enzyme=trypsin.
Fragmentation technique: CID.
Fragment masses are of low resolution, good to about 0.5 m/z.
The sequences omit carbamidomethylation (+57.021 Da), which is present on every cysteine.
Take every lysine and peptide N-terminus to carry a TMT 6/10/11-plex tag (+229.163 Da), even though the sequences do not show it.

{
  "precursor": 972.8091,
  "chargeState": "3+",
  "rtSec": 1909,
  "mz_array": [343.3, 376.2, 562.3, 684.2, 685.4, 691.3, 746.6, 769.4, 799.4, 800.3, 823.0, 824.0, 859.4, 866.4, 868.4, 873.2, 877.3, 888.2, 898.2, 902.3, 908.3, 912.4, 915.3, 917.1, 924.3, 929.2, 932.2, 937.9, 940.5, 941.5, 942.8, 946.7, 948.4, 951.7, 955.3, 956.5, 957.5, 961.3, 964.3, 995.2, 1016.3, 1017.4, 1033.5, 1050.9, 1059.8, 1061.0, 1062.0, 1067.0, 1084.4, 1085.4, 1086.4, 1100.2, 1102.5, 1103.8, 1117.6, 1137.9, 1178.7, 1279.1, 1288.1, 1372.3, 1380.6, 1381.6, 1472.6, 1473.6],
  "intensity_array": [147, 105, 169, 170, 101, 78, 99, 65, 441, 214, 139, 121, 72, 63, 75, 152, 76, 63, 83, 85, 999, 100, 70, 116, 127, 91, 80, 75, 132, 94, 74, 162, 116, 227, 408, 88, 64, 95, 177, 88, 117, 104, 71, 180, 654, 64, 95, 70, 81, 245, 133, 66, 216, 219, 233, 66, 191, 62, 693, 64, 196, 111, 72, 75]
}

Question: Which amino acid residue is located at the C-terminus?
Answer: Residue: lysine (K).

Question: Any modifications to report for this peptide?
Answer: Negative.

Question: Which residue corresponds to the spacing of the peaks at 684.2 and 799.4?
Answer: The spacing of 115.2 matches aspartate (D), whose residue mass is 115.0.

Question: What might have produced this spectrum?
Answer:
#1 LPEDDERPPEEYDQPWEWK (99%)

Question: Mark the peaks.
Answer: 376.2 y1; 562.3 y2; 684.2 b4; 691.3 y3; 799.4 b5; 800.3 b5 M+1; 868.4 y11^2; 877.3 y4; 908.3 b13^2; 917.1 y12^2; 995.2 y13^2; 1059.8 y14^2; 1102.5 y6; 1380.6 y8; 1381.6 y8 M+1

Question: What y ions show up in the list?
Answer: y1, y2, y3, y4, y6, y8, y11, y12, y13 and y14.

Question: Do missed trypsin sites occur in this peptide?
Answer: It has none.

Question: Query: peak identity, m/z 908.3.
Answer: Assignment for m/z 908.3: b13^2, i.e. the first 13 residues (LPEDDERPPEEYD), charge 2+.

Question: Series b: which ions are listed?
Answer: b4, b5 and b13.